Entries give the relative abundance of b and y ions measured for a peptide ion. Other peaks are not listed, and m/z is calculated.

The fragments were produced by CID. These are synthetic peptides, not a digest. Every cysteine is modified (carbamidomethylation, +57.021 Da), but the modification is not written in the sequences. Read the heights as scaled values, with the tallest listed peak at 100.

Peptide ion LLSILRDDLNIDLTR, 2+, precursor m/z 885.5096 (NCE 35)
> 1381.769 100 b12
> 844.489 84 y7
> 926.531 83 b8
> 389.251 46 y3
> 959.516 29 y8
> 811.504 28 b7
> 1074.543 24 y9
> 1153.658 11 b10
> 1266.742 10 b11
> 696.477 9 b6
> 731.405 9 y6
> 1039.615 9 b9
> 772.426 7 y13^2
> 1494.853 7 b13
> 1595.900 7 b14
> 504.278 6 y4
> 617.362 5 y5
> 728.910 5 y12^2
> 828.968 5 y14^2
> 314.207 3 b3
> 615.826 3 y10^2
> 691.388 3 b12^2
> 427.292 2 b4
> 577.332 2 b10^2
> 672.367 2 y11^2
> 276.167 1 y2
> 798.454 1 b14^2

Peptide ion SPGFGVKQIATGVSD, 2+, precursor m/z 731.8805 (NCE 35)
> 621.846 100 b13^2
> 665.362 50 b14^2
> 985.547 49 b10
> 914.509 38 b9
> 1086.594 30 b11
> 545.272 23 b6
> 572.311 23 b12^2
> 478.214 19 y5
> 549.251 18 y6
> 688.364 18 y14^2
> 918.489 18 y9
> 1074.579 17 y11
> 673.367 14 b7
> 662.336 11 y7
> 801.425 10 b8
> 1143.616 10 b12
> 1242.684 10 b13
> 639.838 8 y13^2
> 457.758 7 b9^2
> 543.801 6 b11^2
> 377.167 5 y4
> 389.182 5 b4
> 611.327 5 y12^2
> 790.394 5 y8
> 221.077 3 y2
> 242.114 3 b3
> 401.216 3 b8^2
> 1017.557 3 y10
> 459.748 2 y9^2
> 446.203 1 b5
> 509.282 1 y10^2
> 1221.647 1 y12
> 1278.669 1 y13

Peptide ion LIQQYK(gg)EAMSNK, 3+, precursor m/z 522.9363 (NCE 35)
> 670.817 100 y10^2
> 679.308 19 y6
> 461.227 18 y7^2
> 479.228 15 y4
> 227.175 14 b2
> 550.265 13 y5
> 727.359 11 y11^2
> 606.788 10 y9^2
> 646.356 10 b5
> 348.188 7 y3
> 542.758 7 y8^2
> 444.751 5 b6^2
> 509.272 5 b7^2
> 653.827 5 b10^2
> 355.234 4 b3
> 544.790 4 b8^2
> 483.293 3 b4
> 261.156 2 y2
> 710.848 2 b11^2
> 610.311 1 b9^2
> 888.494 1 b6

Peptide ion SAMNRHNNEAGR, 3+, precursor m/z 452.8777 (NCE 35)
> 599.778 100 y10^2
> 534.258 62 y9^2
> 591.757 30 b11^2
> 432.220 25 y4
> 546.263 25 y5
> 303.178 19 y3
> 406.185 19 b7^2
> 349.164 14 b6^2
> 463.206 14 b8^2
> 527.728 14 b9^2
> 660.306 14 y6
> 560.261 12 b5
> 697.320 12 b6
> 477.237 11 y8^2
> 635.297 11 y11^2
> 159.076 8 b2
> 399.186 7 y7^2
> 232.140 4 y2
> 175.119 3 y1
> 330.657 3 y6^2
> 404.160 3 b4
> 563.246 3 b10^2
> 797.365 2 y7
> 216.614 1 y4^2

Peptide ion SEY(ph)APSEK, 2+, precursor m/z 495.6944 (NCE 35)
> 774.307 100 y6
> 460.112 34 b3
> 531.149 30 b4
> 217.082 23 b2
> 452.178 4 y7^2
> 363.187 2 y3
> 844.276 2 b7
> 628.201 1 b5
> 715.233 1 b6

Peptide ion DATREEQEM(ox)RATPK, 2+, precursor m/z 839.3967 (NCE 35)
> 781.883 100 y13^2
> 830.364 52 b7
> 959.406 37 b8
> 717.818 36 b12^2
> 702.305 23 b6
> 766.344 20 b13^2
> 719.387 19 y6
> 976.488 9 y8
> 573.263 7 b5
> 746.365 7 y12^2
> 631.775 5 b10^2
> 695.841 5 y11^2
> 572.352 4 y5
> 444.220 3 b4
> 1105.531 3 y9
> 1106.442 3 b9
> 416.250 2 y4
> 848.429 2 y7
> 1234.573 2 y10
> 244.166 1 y2
> 617.790 1 y10^2
> 667.294 1 b11^2

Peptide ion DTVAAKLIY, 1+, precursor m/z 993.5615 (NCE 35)
> 812.488 100 b8
> 699.404 58 b7
> 458.225 15 b5
> 586.320 10 b6
> 878.535 6 y8
> 387.187 4 b4
> 536.344 4 y4
> 607.381 3 y5
> 678.419 3 y6
> 777.487 1 y7